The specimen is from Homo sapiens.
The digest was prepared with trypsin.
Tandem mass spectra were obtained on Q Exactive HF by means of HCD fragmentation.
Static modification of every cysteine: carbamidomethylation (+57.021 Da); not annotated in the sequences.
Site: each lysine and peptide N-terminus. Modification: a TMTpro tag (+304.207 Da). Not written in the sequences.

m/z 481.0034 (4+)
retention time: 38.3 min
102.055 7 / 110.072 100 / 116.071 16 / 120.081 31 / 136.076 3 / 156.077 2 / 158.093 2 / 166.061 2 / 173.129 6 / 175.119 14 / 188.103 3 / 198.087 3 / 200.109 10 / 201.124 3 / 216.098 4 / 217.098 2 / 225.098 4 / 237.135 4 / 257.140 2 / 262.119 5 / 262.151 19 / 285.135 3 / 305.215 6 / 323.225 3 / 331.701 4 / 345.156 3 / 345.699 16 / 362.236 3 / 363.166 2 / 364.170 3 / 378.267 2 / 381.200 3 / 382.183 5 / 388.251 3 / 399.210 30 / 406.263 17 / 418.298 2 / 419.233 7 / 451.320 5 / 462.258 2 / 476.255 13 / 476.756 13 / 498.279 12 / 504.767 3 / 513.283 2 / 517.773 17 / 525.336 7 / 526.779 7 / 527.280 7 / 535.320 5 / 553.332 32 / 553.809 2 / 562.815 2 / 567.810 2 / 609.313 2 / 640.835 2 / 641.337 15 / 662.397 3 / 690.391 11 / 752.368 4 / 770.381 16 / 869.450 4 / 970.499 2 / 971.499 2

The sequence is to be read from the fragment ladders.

The precursor ion at m/z 481.0034 carries charge 4+, so its neutral mass is 1919.984 Da.

The y series goes from the C-terminus, and its starting value is water plus a proton (19.018):
y1 175.119: +156.101 = R
y2 262.151: +87.032 = S
y3 399.210: +137.059 = H
y4 498.279: +99.069 = V
y5 641.337: +143.058 = E(+14.02)
y6 770.381: +129.044 = E
y7 869.450: +99.069 = V
y8 970.499: +101.049 = T
Remainder from the last y ion to MH+: 950.49 = a gap, left open

b series from the N-terminal end, starting value H+ (1.007):
b1 406.263: +405.256 = T with the terminal +304.21
b2 553.332: +147.069 = F
b3 690.391: +137.059 = H

Given the precursor mass, the b ion at 690.391 and the y ion at 970.499 break bonds that are 261.11 apart: perhaps F + N (order unknown)

Putting the steps together: TFH<gap 261.11>TVEE[Methyl]VHSR. This is not a full sequence.

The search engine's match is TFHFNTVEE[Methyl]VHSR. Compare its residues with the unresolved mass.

FN accounts for the 261.11 gap (calc. 261.111).
Total: 1919.981 Da calculated, 1919.984 Da from the precursor.

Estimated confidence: 85%
Peaks accounted for:
E immonium: 102.055
H immonium: 110.072
F immonium: 120.081
y1-NH3: 158.093
internal-TV-CO: 173.129
y1: 175.119
internal-NT-CO: 188.103
internal-NT-H2O: 198.087
y3++: 200.109
internal-TV: 201.124
internal-NT: 216.098
internal-HS: 225.098
internal-VH: 237.135
internal-FH-CO: 257.140
internal-FN: 262.119
y2: 262.151
internal-FH: 285.135
tag ion: 305.215
internal-FNT-H2O: 345.156
b3++: 345.699
internal-FNT: 363.166
a1: 378.267
y3-H2O: 381.200
y3-NH3: 382.183
y3: 399.210
b1: 406.263
b4++: 419.233
b5++: 476.255
b5++ M+1: 476.756
y4: 498.279
b6-H2O++: 517.773
a2: 525.336
b6++: 526.779
b6++ M+1: 527.280
b2-H2O: 535.320
b2: 553.332
b8++: 640.835
y5: 641.337
a3: 662.397
b3: 690.391
y6-H2O: 752.368
y6: 770.381
y7: 869.450
y8: 970.499
y8 M+1: 971.499